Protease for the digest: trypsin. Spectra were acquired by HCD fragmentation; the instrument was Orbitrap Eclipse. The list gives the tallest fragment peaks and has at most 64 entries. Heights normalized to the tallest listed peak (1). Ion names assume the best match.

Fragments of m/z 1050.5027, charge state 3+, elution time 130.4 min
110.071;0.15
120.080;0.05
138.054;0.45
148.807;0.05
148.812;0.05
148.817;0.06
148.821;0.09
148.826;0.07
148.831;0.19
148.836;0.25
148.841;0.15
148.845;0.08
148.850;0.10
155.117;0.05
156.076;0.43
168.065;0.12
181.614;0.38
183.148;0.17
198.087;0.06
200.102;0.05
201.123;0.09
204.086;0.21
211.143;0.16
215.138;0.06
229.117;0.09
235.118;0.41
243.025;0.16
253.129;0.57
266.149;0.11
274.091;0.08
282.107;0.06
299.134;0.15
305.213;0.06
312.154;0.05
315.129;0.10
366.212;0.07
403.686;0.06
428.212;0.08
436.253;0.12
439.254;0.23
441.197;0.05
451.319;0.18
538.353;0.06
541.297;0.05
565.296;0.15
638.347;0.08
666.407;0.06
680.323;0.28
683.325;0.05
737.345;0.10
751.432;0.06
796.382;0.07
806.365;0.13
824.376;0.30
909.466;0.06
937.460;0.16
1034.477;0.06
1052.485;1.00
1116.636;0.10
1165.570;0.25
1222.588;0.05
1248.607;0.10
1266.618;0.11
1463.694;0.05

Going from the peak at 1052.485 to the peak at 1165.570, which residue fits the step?
A gap of 113.085 fits leucine or isoleucine (L/I), residue mass 113.084.

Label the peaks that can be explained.
156.076: y(1) +H; 253.129: y(2) +P; 366.212: y(3) +L; 1116.636: y(10); 436.253: b(1) +(+304.21)-M; 565.296: b(2) +E; 680.323: b(3) +D; 737.345: b(4) +G; 824.376: b(5) +S; 937.460: b(6) +L; 1052.485: b(7) +D; 1165.570: b(8) +I; 1266.618: b(9) +T; 235.118: y(2)-H2O; 806.365: b(5)-H2O; 1034.477: b(7)-H2O; 1248.607: b(9)-H2O; 1463.694: b(11)-H3PO4; 796.382: a(5); 909.466: a(6); 183.148: internal PL-CO; 200.102: internal AQ; 201.123: internal SL; 211.143: internal PL; 215.138: internal IT; 229.117: internal LD; 315.129: internal DAQ; 428.212: internal LDAQ; 439.254: internal DPLL; 441.197: internal DDPL; 638.347: internal PLLDAQ; 110.071: H immonium; 305.213: whole tag

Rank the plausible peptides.
(+304.21)-MEDGSLDITQS(+79.97)IEDDPLLDAQLLPH - highly likely, 95%

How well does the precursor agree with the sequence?
The calculated m/z is 1050.5022, so the error is +0.5 ppm.

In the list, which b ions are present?
b1, b2, b3, b4, b5, b6, b7, b8 and b9.

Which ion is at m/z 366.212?
The peak at m/z 366.212 is the ion y(3), which here means the last 3 residues (LPH), charge 1+.

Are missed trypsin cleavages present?
Missed cleavages: none.